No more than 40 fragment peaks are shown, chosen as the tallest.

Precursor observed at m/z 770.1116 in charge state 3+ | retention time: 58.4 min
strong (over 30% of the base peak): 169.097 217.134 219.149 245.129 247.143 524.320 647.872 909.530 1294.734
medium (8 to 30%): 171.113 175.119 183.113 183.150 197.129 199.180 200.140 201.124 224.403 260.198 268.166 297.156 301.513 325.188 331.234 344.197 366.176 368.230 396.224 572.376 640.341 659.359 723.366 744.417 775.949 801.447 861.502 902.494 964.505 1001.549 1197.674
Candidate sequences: {"VFPFPAVGAKPPVVTGGDAAVALK": "firm, 99%"}
Modifications: none
Molecular formula: C110H174N26O28
Bonds covered: 13 of 23
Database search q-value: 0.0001
Neutral mass: 2307.313 Da
Peak annotations:
169.10  int. PA
171.11  int. AV
183.11  int. VT-H2O
197.13  int. PV
200.14  int. AK
201.12  int. VT
217.13  int. FP-CO
219.15  a2
245.13  int. FP
247.14  b2
260.20  y2
268.17  int. PAV
325.19  int. PAVG
331.23  y3
344.20  b3
396.22  int. PAVGA
524.32  int. PAVGAK
572.38  y6
647.87  y14++
659.36  b6
744.42  y8
775.95  y17++
801.45  y9
902.49  y10
909.53  y20++
1197.67  y13
1294.73  y14

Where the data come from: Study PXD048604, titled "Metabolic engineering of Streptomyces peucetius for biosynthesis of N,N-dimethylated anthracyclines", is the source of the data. Source organism: Streptomyces peucetius subsp. caesius. Digestion of the proteins employed trypsin. Instrument: Q Exactive HF, HCD.